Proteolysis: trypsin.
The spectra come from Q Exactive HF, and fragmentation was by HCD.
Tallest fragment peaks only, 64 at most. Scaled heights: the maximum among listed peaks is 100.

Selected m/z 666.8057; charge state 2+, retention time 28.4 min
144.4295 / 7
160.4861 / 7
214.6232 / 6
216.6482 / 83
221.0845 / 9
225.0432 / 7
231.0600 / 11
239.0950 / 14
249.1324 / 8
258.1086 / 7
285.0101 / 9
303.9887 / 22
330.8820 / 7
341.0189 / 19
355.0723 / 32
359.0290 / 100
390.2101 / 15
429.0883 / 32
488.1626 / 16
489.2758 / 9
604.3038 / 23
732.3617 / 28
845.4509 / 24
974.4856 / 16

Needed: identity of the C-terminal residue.
R (arginine).

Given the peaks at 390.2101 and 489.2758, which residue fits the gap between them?
Spacing 99.0657 -> valine (V), residue mass 99.0684.

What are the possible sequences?
DDQELQDVQSR
Match probability: 99%

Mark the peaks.
| m/z | ion |
|---|---|
| 732.3617 | y6 |
| 845.4509 | y7 |
| 604.3038 | y5 |
| 974.4856 | y8 |
| 488.1626 | b4 |
| 390.2101 | y3 |
| 231.0600 | b2 |
| 489.2758 | y4 |